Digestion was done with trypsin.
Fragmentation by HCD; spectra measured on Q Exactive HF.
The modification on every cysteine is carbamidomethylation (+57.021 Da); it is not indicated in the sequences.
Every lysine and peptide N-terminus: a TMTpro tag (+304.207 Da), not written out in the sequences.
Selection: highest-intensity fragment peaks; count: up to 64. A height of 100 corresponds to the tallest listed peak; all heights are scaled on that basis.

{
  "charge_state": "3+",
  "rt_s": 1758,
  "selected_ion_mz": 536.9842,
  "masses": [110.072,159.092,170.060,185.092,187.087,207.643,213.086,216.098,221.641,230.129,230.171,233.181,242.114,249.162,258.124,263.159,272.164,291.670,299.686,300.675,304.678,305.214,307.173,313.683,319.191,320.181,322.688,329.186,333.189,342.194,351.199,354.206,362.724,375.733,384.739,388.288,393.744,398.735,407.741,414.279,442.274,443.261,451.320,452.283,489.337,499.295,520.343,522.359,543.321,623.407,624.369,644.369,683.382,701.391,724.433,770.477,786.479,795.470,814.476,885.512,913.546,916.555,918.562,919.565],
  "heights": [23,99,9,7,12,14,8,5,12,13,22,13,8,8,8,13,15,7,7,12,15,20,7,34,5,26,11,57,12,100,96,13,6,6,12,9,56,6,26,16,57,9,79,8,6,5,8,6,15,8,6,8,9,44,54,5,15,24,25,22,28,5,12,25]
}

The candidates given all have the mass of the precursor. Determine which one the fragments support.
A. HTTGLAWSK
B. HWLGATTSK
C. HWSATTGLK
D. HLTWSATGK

It is A, HTTGLAWSK. Ion matches (b and y): 16 for A, 3 for B, 3 for C and 3 for D.

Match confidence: firm, 99%
Assigned peaks: 342.194 b4-H2O++, 159.092 W immonium, 351.199 b4++, 451.320 y1, 442.274 b1, 724.433 y3, 701.391 b4, 313.683 b3-H2O++, 407.741 b5++, 814.476 b5, 795.470 y4, 110.072 H immonium, 885.512 b6, 305.214 intact tag, 414.279 a1, 543.321 b2, 272.164 b2++, 786.479 a5, 354.206 y3-NH3++, 263.159 b2-H2O++, 230.129 internal AW-CO, 221.641 b1++, 322.688 b3++, 683.382 b4-H2O, 443.261 b6++, 520.343 y2-H2O, 644.369 b3, 258.124 internal AW, 362.724 y3++, 398.735 b5-H2O++